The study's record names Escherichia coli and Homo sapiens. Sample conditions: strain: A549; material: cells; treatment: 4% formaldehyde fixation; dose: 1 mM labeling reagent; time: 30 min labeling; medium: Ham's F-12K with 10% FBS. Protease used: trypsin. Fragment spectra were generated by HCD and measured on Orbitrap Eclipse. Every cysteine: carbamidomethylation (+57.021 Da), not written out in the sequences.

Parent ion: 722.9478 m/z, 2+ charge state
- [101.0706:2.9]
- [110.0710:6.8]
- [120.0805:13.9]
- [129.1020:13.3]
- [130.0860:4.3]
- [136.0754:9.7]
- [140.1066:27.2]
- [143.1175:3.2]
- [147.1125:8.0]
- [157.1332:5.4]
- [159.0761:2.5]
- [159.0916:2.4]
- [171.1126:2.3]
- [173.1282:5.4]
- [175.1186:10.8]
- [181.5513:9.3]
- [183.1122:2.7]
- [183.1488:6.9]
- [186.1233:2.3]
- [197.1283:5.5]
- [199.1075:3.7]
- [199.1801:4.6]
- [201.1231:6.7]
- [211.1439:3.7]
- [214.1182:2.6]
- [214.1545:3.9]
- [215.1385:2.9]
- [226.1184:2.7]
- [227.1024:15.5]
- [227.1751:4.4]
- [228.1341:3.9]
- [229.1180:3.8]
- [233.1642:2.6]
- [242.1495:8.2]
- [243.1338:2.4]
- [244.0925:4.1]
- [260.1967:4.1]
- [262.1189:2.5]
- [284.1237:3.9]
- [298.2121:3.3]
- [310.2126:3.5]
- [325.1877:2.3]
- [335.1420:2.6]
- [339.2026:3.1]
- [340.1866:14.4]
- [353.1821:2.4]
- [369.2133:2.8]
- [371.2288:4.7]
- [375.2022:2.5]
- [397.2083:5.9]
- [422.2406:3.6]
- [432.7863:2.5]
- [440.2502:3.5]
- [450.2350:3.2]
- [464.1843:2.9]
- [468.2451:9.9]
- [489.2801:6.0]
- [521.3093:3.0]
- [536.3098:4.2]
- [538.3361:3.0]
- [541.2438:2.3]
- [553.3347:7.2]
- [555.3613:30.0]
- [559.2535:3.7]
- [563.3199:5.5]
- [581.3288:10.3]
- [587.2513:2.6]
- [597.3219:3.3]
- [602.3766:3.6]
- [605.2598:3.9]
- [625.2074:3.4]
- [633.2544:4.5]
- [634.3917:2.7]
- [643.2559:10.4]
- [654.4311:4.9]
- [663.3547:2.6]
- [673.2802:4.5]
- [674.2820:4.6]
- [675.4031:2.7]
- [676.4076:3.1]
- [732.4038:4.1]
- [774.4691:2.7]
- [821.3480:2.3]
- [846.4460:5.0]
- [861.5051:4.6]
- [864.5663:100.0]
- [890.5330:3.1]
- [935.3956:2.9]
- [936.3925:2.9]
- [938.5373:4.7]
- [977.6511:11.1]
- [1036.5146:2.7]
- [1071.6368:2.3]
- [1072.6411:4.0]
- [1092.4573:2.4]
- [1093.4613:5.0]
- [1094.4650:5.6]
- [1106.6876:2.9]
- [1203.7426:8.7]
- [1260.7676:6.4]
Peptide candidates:
1. K(+56.03)GPELPLVPVK(+56.03)R [0.90]
PTMs: propionylation on K1 and propionylation on K11; Chemical formula: C68H117N17O17; Calculated mass: 1443.8813 Da; Mass error: -0.2 ppm; Matched intensity: 44%; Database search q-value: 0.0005; Source protein: U5 small nuclear ribonucleoprotein 40 kDa protein (SNRNP40, Q96DI7); Taxon: Homo sapiens; Neutral mass: 1443.881 Da; Residues whose order the peaks leave open: P6-L7, P9-K11
Matched peaks:
157.1332	a1
175.1186	y1
214.1545	a2
242.1495	b2
284.1237	int. GPE
310.2126	int. PLV
339.2026	b3
340.1866	int. PEL
397.2083	int. GPEL
432.7863	y7(2+)
440.2502	a4
450.2350	b4-18
468.2451	b4
538.3361	y4-17
553.3347	a5
555.3613	y4
563.3199	b5-18
581.3288	b5
602.3766	y10(2+)
654.4311	y5
864.5663	y7
890.5330	b8
977.6511	y8
1106.6876	y9
1203.7426	y10
1260.7676	y11